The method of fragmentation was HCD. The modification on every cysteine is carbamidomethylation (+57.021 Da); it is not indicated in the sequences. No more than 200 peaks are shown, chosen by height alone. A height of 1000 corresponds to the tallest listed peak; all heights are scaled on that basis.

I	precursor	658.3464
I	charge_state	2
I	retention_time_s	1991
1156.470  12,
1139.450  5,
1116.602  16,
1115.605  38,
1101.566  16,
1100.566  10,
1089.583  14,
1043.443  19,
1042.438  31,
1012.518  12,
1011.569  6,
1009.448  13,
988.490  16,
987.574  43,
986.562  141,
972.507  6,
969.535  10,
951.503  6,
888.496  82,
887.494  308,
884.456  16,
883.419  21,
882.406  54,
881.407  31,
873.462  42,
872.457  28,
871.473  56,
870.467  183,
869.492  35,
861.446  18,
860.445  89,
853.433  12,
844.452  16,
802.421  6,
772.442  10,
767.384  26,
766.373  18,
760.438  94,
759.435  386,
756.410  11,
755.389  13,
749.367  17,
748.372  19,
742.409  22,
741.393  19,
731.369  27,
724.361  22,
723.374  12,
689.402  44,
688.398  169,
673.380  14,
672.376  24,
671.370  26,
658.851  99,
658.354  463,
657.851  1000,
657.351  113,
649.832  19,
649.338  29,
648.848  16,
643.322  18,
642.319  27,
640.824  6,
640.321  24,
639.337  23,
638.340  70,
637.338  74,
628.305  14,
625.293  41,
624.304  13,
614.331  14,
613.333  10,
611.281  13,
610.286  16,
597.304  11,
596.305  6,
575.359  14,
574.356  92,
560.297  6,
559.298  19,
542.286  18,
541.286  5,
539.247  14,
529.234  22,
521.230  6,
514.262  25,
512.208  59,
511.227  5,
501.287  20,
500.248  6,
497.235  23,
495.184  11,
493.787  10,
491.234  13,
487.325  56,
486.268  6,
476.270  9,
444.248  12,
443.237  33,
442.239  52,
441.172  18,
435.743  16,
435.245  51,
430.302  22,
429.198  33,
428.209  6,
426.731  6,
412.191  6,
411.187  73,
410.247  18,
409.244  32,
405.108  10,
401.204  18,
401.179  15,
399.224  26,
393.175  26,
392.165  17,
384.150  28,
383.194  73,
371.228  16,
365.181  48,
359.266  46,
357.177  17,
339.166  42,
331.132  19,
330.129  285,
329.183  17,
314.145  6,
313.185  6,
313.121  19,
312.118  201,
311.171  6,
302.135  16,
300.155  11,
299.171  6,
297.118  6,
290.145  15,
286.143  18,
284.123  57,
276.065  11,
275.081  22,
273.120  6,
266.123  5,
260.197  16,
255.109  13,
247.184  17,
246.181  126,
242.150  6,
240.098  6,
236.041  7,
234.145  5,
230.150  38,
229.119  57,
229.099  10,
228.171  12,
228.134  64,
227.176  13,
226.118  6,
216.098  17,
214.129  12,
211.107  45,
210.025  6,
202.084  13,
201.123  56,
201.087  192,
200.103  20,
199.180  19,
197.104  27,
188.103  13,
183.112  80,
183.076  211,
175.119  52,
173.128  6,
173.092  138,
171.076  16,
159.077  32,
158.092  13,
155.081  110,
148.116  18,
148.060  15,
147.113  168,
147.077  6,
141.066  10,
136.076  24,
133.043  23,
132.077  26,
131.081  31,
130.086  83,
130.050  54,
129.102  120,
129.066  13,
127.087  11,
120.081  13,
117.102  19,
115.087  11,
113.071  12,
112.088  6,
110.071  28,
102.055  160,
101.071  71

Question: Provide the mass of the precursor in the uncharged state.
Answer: The neutral mass is 1314.678 Da, from (m/z − 1.00728) × 2.

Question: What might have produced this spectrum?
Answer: EAEVQANSGAIVK
Assignment confidence: 99%

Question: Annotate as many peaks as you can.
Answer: y1 (147.113), y2 (246.181), y3 (359.266), y4 (430.302), y5 (487.325), y6 (574.356), y7 (688.398), y8 (759.435), y9 (887.494), y9^2+ (444.248), y10 (986.562), y10^2+ (493.787), y11 (1115.605), b2 (201.087), b3 (330.129), b4 (429.198), y1-H2O (129.102), y1-NH3 (130.086), y2-H2O (228.171), y7-NH3 (671.370), y8-NH3 (742.409), y9-NH3 (870.467), y9-H2O^2+ (435.245), y10-NH3 (969.535), b2-H2O (183.076), b3-H2O (312.118), b4-H2O (411.187), b5-H2O (539.247), b6-H2O (610.286), a1 (102.055), a2 (173.092), a3 (302.135), a4 (401.204), precursor-H2O^2+ (649.338), int. GA (129.066), int. QA (200.103), int. EV-CO (201.123), int. NS (202.084), int. EV-H2O (211.107), int. SGA (216.098), int. VQ (228.134), int. EV (229.119), int. GAI (242.150), int. ANS-H2O (255.109), int. ANS (273.120), int. VQA (299.171), int. AEV (300.155), int. QAN (314.145), int. SGAI (329.183), int. EVQ-H2O (339.166), int. EVQ (357.177), int. QANS (401.179), Q immonium (101.071), y1 13C (148.116), y2 13C (247.184), b3-H2O 13C (313.121), b3 13C (331.132), b4-H2O 13C (412.191), y9-H2O^2+ 13C (435.743), y6 13C (575.359), y7 13C (689.402), y8 13C (760.438), y9-NH3 13C (871.473), y9 13C (888.496), y10 13C (987.574), y11 13C (1116.602)

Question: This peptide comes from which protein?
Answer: Spectrin alpha chain, non-erythrocytic 1 (SPTAN1, Q13813), residues 89 to 101.

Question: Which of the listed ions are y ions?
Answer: y1, y2, y3, y4, y5, y6, y7, y8, y9, y10 and y11.

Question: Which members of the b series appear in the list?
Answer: b2, b3 and b4.

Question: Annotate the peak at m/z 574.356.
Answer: What appears at m/z 574.356 is y6, namely the last 6 residues (SGAIVK), charge 1+.